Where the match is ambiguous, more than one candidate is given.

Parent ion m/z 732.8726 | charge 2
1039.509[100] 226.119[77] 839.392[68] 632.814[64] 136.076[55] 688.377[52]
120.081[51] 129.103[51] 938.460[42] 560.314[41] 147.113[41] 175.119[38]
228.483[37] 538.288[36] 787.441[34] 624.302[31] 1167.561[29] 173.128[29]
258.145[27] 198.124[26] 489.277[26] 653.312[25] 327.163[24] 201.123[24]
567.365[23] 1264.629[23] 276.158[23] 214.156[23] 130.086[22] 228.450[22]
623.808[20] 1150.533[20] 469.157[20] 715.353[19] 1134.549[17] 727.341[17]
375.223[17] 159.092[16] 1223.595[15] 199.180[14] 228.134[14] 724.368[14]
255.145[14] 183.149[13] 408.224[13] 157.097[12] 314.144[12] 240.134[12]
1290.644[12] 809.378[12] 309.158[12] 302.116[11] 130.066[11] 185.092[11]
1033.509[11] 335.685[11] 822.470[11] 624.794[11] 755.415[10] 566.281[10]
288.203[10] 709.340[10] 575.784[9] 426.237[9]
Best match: ISPQTVWDYVEK (prob. 0.99)
Precursor error: +0.7 ppm
Share of listed intensity explained: 60%
Protein match: PHD finger protein 3 (PHF3, Q92576)
Location: 1249-1260
Organism: Homo sapiens
Neutral mass: 1463.731 Da
Ions assigned:
- 147.113: y1
- 276.158: y2
- 375.223: y3
- 538.288: y4
- 653.312: y5
- 839.392: y6
- 938.460: y7
- 1039.509: y8
- 1167.561: y9
- 1264.629: y10
- 632.814: y10^2
- 201.123: b2
- 426.237: b4
- 129.103: y1-H2O
- 130.086: y1-NH3
- 258.145: y2-H2O
- 1150.533: y9-NH3
- 623.808: y10-H2O^2
- 624.302: y10-NH3^2
- 408.224: b4-H2O
- 173.128: a2
- 157.097: internal SP-CO
- 185.092: internal SP
- 198.124: internal PQ-CO
- 226.119: internal PQ
- 302.116: internal WD
- 309.158: internal PQT-H2O
- 327.163: internal PQT
- 727.341: internal PQTVWD
- 136.076: Y immonium
- 159.092: W immonium

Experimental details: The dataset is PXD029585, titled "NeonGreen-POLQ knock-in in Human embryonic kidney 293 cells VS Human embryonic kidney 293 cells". Sample organism: Homo sapiens. The sample: strain: HEK-293T; material: nuclear extract; extract: mNeonGreen-Trap immunoprecipitation. Protein cleavage by trypsin. For these measurements the instrument was Orbitrap Exploris 480 and fragmentation was done by HCD.